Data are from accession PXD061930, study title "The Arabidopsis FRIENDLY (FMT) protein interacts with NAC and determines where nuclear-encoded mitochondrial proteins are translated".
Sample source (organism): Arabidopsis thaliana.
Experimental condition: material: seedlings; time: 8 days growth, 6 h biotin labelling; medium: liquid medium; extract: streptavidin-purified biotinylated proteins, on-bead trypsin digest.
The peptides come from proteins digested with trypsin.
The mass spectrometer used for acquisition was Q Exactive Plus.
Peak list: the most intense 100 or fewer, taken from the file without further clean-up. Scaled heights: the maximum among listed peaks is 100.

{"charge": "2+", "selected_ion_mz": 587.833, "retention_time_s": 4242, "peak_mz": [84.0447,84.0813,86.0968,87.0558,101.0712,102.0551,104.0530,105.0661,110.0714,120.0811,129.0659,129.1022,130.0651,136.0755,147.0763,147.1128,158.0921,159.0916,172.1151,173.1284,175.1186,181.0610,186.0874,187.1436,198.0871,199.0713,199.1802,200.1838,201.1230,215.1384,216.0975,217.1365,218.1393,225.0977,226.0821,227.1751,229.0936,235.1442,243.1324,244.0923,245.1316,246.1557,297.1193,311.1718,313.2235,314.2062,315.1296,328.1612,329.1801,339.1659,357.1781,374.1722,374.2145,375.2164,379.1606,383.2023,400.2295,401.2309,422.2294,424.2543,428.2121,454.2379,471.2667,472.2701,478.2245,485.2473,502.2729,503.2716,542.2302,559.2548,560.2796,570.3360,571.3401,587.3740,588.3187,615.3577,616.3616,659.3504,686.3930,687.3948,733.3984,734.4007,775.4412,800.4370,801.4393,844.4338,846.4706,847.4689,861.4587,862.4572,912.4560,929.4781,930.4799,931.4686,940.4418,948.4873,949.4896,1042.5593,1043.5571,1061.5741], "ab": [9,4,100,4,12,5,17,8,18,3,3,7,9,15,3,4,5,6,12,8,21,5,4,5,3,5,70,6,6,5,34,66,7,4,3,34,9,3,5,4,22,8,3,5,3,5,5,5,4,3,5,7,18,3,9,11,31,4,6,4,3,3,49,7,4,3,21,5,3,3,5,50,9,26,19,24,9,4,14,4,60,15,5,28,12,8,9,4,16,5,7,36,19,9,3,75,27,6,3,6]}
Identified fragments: y1 at 175.1186 | y3 at 400.2295 | y4 at 471.2667 | y5 at 570.3360 | y6 at 733.3984 | y7 at 861.4587 | y8 at 948.4873 | y9 at 1061.5741 | b2 at 227.1751 | b3 at 314.2062 | b7 at 775.4412 | y1-NH3 at 158.0921 | y3-NH3 at 383.2023 | y4-NH3 at 454.2379 | y7-NH3 at 844.4338 | y8-NH3 at 931.4686 | b4-H2O at 424.2543 | b6-H2O at 686.3930 | a2 at 199.1802 | internal LS-CO at 173.1284 | internal SQ-H2O at 198.0871 | internal LS at 201.1230 | internal SQ at 216.0975 | internal LSQ-H2O at 311.1718 | internal LSQ at 329.1801 | internal SQY at 379.1606 | immonium Q-NH3 at 84.0447 | immonium L/I at 86.0968 | immonium Q at 101.0712 | immonium Y at 136.0755 | a2 iso1 at 200.1838 | y3 iso1 at 401.2309 | y4 iso1 at 472.2701 | y5 iso1 at 571.3401 | b6-H2O iso1 at 687.3948 | y6 iso1 at 734.4007 | y7 iso1 at 862.4572 | y8 iso1 at 949.4896
Best candidate: LLSQYVAPQR
Estimated probability: 99%
Lower-ranked matches: none
Chemical formula: C53H87N15O15
Calculated monoisotopic mass: 1173.6506 Da
Precursor neutral mass: 1173.651 Da
Probable co-eluting peptide: MLENALQGAAR, 2+, precursor 587.31. Ions: b2 at 245.1316 | y2 at 246.1557 | b3 at 374.1722 | y4 at 374.2145 | y5 at 502.2729 | b5 at 559.2548 | y6 at 615.3577 | y8 at 800.4370 | y9 at 929.4781 | y10 at 1042.5593